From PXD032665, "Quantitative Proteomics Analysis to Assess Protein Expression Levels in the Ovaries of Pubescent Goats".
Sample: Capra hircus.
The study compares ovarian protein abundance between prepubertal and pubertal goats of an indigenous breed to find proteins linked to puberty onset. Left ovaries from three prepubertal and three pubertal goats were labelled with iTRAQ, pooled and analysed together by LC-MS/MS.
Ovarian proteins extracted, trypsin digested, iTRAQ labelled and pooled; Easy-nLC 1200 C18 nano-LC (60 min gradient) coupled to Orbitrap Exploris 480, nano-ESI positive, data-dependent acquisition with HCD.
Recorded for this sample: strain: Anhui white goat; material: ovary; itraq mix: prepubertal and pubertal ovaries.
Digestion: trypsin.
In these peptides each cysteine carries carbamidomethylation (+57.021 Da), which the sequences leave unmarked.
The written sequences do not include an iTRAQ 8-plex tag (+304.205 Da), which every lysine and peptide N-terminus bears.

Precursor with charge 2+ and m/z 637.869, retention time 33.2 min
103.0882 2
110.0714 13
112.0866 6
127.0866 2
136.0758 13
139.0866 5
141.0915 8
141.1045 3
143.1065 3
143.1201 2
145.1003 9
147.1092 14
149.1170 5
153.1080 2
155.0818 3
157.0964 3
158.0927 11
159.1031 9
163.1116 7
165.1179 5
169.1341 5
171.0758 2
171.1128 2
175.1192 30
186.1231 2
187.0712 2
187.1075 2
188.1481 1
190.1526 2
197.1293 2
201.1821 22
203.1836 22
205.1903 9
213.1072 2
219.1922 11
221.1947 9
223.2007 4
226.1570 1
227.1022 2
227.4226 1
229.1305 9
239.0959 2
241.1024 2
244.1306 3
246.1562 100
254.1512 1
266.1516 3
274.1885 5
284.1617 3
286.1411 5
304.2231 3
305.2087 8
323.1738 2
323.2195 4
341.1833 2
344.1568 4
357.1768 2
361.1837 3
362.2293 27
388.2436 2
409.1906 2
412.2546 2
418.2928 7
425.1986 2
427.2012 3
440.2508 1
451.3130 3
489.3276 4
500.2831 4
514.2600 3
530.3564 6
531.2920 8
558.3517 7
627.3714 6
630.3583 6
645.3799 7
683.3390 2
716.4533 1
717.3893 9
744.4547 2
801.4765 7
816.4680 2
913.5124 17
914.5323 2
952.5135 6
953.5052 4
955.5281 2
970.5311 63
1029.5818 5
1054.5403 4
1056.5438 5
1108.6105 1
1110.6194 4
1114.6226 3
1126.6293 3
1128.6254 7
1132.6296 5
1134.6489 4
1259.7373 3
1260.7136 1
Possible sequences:
- GPVSVGIDAR, high, 99%
Mods: only the fixed ones
Calculated mass: 1273.7297 Da
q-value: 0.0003
Neutral mass: 1273.723 Da
Order not shown by the fragments: none
Ions assigned: {"immonium R-NH3": 112.0866, "y1-NH3": 158.0927, "y1": 175.1192, "y2-NH3": 229.1305, "int SVG": 244.1306, "y2": 246.1562, "y5++": 266.1516, "int PVS": 284.1617, "int GID": 286.1411, "y3-NH3": 344.1568, "int GIDA": 357.1768, "y3": 361.1837, "b1": 362.2293, "int PVSVG": 440.2508, "y5-NH3": 514.2600, "a3": 530.3564, "y5": 531.2920, "b3": 558.3517, "b4-H2O": 627.3714, "y6": 630.3583, "b4": 645.3799, "y7": 717.3893, "b5": 744.4547, "b6": 801.4765, "y8": 816.4680, "y9": 913.5124, "b8": 1029.5818}